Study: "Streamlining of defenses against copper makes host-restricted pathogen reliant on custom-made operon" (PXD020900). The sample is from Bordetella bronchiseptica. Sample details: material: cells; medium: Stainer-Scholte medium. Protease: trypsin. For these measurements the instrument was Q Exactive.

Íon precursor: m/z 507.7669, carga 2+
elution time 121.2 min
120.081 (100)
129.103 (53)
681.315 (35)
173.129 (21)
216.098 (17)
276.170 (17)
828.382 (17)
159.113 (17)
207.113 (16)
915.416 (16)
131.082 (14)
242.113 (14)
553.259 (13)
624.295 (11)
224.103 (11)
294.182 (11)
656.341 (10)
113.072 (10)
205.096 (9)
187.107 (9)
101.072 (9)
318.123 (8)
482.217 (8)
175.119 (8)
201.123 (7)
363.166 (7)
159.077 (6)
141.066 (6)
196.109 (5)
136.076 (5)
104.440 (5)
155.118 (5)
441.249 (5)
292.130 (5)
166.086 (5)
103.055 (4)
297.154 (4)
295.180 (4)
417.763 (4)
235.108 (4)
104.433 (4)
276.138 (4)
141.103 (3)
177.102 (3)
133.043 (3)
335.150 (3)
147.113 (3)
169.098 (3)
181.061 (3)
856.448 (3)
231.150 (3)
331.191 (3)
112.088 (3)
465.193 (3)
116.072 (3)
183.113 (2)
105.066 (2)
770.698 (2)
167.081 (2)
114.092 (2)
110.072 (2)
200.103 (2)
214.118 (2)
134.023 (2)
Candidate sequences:
1) GTTVSQFKF: 0.99
Mods: none; Chemical formula: C47H71N11O14; Calculated monoisotopic mass: 1013.5182 Da; Error: +1.0 ppm; Explained intensity: 34%; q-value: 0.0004; Taxon: Bordetella bronchiseptica; Stretches of unproven order: G1-T2, T3-V4, S5-Q6
Peak annotations: [(101.072, "imm. Q"), (120.081, "imm. F"), (131.082, "a2"), (141.066, "b2-H2O"), (159.077, "b2"), (166.086, "y1"), (242.113, "b3-H2O"), (276.170, "y2-H2O"), (294.182, "y2"), (363.166, "internal-SQF"), (441.249, "y3"), (656.341, "y5"), (856.448, "y7")]
Likely co-fragmented peptide: VSFGAAFC(cam)R/2 at m/z 507.75, with y1 175.119, b2 187.107, y2 335.150, y3 482.217, y5 624.295, y6 681.315, y7 828.382, y8 915.416